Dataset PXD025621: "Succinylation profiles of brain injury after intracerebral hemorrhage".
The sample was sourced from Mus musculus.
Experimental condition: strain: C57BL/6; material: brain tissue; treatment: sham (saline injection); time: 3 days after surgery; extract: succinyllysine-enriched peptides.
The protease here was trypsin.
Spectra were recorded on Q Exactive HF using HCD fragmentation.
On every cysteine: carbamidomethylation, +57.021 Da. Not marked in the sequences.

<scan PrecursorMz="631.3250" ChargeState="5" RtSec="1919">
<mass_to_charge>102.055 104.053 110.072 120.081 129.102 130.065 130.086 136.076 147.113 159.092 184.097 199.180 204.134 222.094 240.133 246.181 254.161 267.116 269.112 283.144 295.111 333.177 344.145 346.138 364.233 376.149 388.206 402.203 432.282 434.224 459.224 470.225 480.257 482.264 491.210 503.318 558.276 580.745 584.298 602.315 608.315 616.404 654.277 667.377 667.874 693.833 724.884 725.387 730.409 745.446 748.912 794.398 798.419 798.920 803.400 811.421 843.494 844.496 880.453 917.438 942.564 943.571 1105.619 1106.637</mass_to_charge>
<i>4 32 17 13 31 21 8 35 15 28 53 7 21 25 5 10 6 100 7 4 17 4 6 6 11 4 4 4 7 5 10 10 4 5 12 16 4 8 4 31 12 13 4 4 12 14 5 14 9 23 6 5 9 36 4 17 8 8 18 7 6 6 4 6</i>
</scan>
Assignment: LLHACAHNPTGVDPRPEQWK(succ)EIASVVK - 40%
Peak annotations: 102.055 = E immonium; 110.072 = H immonium; 129.102 = y(1)-H2O; 130.086 = y(1)-NH3; 147.113 = y(1); 159.092 = W immonium; 199.180 = a(2); 246.181 = y(2); 364.233 = b(3); 402.203 = b(7)^2; 432.282 = y(4); 459.224 = b(8)^2; 470.225 = int(PTGVD); 480.257 = int(PRPE); 503.318 = y(5); 558.276 = b(10)^2; 608.315 = int(PRPEQ); 616.404 = y(6); 693.833 = b(13)^2; 745.446 = y(7); 794.398 = int(PRPEQW); 803.400 = b(7); 917.438 = b(8)